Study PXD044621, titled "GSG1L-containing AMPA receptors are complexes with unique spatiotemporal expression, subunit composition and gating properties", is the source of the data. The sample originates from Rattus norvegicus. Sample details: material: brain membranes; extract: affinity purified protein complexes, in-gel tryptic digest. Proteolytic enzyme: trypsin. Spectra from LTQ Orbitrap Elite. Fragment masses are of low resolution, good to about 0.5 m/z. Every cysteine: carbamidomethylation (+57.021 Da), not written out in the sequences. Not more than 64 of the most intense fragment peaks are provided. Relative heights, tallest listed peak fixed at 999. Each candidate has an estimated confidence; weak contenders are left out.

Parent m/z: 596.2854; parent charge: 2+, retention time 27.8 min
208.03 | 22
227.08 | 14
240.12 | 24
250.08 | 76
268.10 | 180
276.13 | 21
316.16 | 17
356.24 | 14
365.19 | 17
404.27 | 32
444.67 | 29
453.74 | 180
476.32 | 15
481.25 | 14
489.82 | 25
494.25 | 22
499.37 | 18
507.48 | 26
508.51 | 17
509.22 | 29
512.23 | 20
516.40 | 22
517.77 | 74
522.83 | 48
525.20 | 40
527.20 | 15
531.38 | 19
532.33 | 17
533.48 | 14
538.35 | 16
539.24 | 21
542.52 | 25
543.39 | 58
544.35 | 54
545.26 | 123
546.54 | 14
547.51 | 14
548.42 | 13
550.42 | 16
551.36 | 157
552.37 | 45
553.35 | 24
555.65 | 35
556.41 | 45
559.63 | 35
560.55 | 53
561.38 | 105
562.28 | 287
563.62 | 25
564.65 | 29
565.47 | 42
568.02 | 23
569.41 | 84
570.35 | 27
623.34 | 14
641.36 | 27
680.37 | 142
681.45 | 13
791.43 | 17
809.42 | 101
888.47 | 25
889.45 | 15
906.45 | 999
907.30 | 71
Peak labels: 404.27 = y3 +QTR | 551.36 = y4 +F | 680.37 = y5 +E | 809.42 = y6 +E | 906.45 = y7 +P | 453.74 = y7 2+ | 517.77 = y8 2+ +K | 641.36 = b5 | 268.10 = b2-H2O | 494.25 = b4-H2O | 552.37 = y4 iso1 | 681.45 = y5 iso1 | 907.30 = y7 iso1
Top candidate: [Formyl]-EKPEEFQTR
Certainty: 85%
PTMs: formylation on the N-terminus
Calculated monoisotopic mass: 1190.5568 Da
Explained intensity: 53%
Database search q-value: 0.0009
Taxon: Rattus norvegicus